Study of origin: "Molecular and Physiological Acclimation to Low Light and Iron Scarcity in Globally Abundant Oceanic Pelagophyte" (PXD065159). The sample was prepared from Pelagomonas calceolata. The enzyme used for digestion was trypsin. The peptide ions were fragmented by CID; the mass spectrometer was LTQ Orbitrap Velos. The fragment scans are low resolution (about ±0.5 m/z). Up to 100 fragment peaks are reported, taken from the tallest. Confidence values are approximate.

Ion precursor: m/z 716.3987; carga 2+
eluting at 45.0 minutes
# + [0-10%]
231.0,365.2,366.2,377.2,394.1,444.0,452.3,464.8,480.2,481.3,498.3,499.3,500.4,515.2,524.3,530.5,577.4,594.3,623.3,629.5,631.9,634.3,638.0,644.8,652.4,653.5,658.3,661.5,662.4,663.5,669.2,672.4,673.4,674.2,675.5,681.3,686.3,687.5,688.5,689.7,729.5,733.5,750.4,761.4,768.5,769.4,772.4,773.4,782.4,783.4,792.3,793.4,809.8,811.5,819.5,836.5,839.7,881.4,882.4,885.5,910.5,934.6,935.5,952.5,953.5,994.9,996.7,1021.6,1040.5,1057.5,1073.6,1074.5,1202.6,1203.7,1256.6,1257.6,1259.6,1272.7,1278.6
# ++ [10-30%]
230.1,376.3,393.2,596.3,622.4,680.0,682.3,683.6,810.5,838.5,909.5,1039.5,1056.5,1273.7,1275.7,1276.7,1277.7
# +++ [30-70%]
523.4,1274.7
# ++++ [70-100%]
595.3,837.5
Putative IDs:
1. [TMT6plex]-YSDSQVFK[TMT6plex] (high, 99%)
Chemical formula: C60[13C]8H104N12[15N]2O19; Theoretical neutral mass: 1430.7811 Da; Precursor mass error: +1.2 ppm; Intensity explained: 59%; Bonds covered: 7 of 7; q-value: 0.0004; Neutral mass: 1430.783 Da; Order not fixed by the main ion series: none
Explained peaks:
mz,ion
376.3,y1+
523.4,y2+
622.4,y3+
750.4,y4+
837.5,y5+
952.5,y6+
1039.5,y7+
393.2,b1+
480.2,b2+
595.3,b3+
682.3,b4+
810.5,b5+
909.5,b6+
1056.5,b7+
733.5,y4-NH3+
819.5,y5-H2O+
934.6,y6-H2O+
935.5,y6-NH3+
1021.6,y7-H2O+
577.4,b3-H2O+
792.3,b5-H2O+
365.2,a1+
452.3,a2+
782.4,a5+
881.4,a6+
377.2,y1+ iso1
394.1,b1+ iso1
481.3,b2+ iso1
524.3,y2+ iso1
596.3,b3+ iso1
623.3,y3+ iso1
811.5,b5+ iso1
838.5,y5+ iso1
910.5,b6+ iso1
953.5,y6+ iso1
1040.5,y7+ iso1
1057.5,b7+ iso1